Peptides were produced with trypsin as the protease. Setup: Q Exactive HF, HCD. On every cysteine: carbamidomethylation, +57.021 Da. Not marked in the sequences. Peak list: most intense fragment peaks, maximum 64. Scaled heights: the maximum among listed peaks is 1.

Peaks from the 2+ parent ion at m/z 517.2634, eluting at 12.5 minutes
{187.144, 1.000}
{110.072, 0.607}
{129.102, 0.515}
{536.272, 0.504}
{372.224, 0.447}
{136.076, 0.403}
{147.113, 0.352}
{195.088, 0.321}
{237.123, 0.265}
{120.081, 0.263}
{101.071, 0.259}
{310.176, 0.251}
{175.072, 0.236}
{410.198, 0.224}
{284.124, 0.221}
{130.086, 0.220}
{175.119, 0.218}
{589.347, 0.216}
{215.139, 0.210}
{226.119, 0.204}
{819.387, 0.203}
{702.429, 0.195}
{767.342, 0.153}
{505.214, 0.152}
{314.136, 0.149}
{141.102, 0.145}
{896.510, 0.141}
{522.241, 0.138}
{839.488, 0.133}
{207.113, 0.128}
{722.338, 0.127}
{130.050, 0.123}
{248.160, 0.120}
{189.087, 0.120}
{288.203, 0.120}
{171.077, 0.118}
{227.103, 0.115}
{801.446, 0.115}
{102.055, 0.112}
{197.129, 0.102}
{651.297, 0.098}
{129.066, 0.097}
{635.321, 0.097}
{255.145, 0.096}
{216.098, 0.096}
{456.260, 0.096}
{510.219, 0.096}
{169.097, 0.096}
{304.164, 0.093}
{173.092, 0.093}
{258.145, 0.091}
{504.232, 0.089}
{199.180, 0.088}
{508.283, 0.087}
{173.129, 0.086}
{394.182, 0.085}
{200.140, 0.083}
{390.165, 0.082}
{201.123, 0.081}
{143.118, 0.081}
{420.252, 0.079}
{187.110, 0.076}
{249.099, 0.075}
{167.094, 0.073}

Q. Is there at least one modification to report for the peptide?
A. No, there is none to report.

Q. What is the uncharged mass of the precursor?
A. The value is 1032.512 Da, the product of (m/z − 1.00728) and 2.

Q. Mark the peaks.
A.
m/z 147.113: y1+
m/z 310.176: y2+
m/z 536.272: y4+
m/z 651.297: y5+
m/z 722.338: y6+
m/z 819.387: y7+
m/z 410.198: y7++
m/z 215.139: b2+
m/z 129.102: y1-H2O+
m/z 130.086: y1-NH3+
m/z 197.129: b2-H2O+
m/z 187.144: a2+
m/z 284.124: int. PAD
m/z 390.165: int. PEY
m/z 510.219: int. PADPE
m/z 102.055: imm E
m/z 136.076: imm Y

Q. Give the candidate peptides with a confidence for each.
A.
1. TLPADPEYK | high, 99%

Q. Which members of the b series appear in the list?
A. b2.

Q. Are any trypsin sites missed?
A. No.

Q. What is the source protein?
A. Uncharacterized protein YNL134C (YNL134C, P53912), residues 312 to 320.

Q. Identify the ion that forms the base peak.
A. Peak at m/z 187.144, assigned a2+: the first 2 residues (TL), charge 1+, minus CO.